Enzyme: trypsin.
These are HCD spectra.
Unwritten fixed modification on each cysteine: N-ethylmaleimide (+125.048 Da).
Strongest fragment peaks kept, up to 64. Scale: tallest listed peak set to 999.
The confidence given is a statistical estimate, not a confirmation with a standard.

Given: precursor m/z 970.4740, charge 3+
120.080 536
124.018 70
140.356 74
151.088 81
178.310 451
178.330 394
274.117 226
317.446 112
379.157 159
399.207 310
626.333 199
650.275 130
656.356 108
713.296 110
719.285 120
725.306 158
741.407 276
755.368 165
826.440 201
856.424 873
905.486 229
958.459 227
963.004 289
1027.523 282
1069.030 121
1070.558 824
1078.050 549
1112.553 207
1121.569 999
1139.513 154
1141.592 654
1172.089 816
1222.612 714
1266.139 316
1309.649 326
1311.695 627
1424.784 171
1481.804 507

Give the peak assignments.
120.08 Imm-F | 274.12 b3-H2O | 379.16 b4 | 399.21 y3 | 626.33 y5 | 650.28 b7-H2O | 656.36 y12++ | 741.41 y14++ | 755.37 y6 | 856.42 y7 | 905.49 y18++ | 963.00 y19++ | 1027.52 y20++ | 1069.03 y21-H2O++ | 1070.56 y9 | 1078.05 y21++ | 1112.55 y22-H2O++ | 1121.57 y22++ | 1141.59 y10 | 1172.09 y23++ | 1222.61 y24++ | 1266.14 y25++ | 1309.65 y26++ | 1311.70 y12 | 1424.78 y13 | 1481.80 y14

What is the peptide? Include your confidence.
GSFSSTTSTEDGTGIGLGLATITENLHSR, 99%

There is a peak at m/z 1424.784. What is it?
Ion y13 is the peak at m/z 1424.784: the last 13 residues (LGLATITENLHSR), charge 1+.

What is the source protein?
FGENESH: predicted gene_6.347 protein (FGENESH: predicted gene_6.347, A0A0K3CCT2, Rhodotorula toruloides), residues 555 to 583 (shared; other genes: 1).

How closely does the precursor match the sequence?
We calculate m/z 970.4756, so the error is -1.7 ppm.